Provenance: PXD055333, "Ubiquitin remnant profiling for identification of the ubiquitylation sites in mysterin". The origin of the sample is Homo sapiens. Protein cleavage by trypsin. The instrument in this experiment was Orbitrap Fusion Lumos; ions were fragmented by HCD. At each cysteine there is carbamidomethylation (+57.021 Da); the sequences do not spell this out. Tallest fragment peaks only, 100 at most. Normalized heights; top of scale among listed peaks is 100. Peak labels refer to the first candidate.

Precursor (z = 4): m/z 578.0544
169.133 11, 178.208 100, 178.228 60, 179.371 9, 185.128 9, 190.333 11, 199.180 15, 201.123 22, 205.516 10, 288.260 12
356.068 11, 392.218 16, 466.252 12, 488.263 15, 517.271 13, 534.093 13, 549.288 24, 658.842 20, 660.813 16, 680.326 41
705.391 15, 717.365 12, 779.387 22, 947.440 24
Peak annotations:
680.326: y4
549.288: y3
779.387: y5
658.842: b12-H2O++
488.263: y7++
717.365: y11++
Leading candidate: QLILVGDHCQLGPVVMCK[GG]K
Estimated probability: 80%
Runners-up: QLILVGDHCQLGPVVMCKK[GG] (5%)
Protein match: Regulator of nonsense transcripts 1 (UPF1, Q92900)